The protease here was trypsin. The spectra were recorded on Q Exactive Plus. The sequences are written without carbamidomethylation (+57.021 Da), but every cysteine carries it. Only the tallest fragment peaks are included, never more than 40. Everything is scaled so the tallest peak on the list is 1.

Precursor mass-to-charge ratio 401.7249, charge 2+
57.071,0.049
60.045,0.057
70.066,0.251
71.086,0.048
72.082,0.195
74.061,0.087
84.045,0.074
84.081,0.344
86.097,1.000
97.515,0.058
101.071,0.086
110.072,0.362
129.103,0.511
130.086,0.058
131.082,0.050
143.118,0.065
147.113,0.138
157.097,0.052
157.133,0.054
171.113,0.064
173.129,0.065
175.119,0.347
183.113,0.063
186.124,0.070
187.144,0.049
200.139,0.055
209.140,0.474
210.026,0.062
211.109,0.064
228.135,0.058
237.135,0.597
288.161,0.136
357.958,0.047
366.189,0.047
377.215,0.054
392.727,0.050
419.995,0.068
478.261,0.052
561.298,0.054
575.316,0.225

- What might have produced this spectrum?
  LNPTTTR (90%)

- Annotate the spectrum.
  175.12 y1 +R, 377.22 y3 +TT, 478.26 y4 +T, 575.32 y5 +P, 288.16 y5^2, 228.14 b2 +LN, 211.11 b2-NH3, 200.14 a2, 70.07 imm P, 74.06 imm T, 86.10 imm L/I

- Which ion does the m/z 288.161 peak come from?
  m/z 288.161 is labelled y5^2, which refers to the last 5 residues (PTTTR), charge 2+.

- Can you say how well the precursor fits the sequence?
  Since the calculated m/z is 401.7245, the error works out to +1.0 ppm.

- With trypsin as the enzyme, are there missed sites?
  None were missed.

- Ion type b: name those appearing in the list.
  b2.